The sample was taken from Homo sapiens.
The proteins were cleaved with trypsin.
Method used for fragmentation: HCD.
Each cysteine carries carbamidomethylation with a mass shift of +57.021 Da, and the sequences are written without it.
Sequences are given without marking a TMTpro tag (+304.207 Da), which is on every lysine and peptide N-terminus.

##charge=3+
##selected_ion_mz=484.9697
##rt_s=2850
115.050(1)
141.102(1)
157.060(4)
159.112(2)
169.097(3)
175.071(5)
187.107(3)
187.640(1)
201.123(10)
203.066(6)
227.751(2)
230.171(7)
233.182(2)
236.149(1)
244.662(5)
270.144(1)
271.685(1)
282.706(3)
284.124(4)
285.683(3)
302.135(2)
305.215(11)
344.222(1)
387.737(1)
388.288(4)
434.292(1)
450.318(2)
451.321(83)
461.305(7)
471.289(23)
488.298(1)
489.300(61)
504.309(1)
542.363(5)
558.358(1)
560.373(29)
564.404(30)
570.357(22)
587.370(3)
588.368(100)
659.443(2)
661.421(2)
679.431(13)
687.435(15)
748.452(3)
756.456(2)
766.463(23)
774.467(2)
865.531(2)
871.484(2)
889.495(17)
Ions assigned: 588.368 is b_3+ | 451.321 is y_1+ | 489.300 is b_2+ | 564.404 is y_2+ | 560.373 is a_3+ | 471.289 is b_2-H2O+ | 766.463 is y_4+ | 570.357 is b_3-H2O+ | 889.495 is b_6+ | 687.435 is b_4+ | 679.431 is y_3+ | 305.215 is tag ion | 461.305 is a_2+ | 203.066 is internal SD | 175.071 is internal SD-CO | 284.124 is internal VSD-H2O | 748.452 is y_4-H2O+ | 187.107 is internal SV | 169.097 is internal SV-H2O | 282.706 is y_2++ | 659.443 is a_4+ | 159.112 is internal SV-CO | 302.135 is internal VSD | 774.467 is b_5+ | 865.531 is y_5+ | 661.421 is y_3-H2O+ | 871.484 is b_6-H2O+ | 756.456 is b_5-H2O+ | 434.292 is y_1-NH3+
Peptide call: PSVVSDLK
Probability: 0.99
Close rivals: nothing close
PTMs: only the fixed ones; Calculated monoisotopic mass: 1451.8845 Da; Error: +1.9 ppm; Bonds covered: 6 of 7; Source protein: DNA-directed RNA polymerase III subunit RPC1 (POLR3A, O14802); Location: 264-271; Protein's organism: Homo sapiens; Observed mass: 1451.887 Da; Order not fixed by the main ion series: P1-S2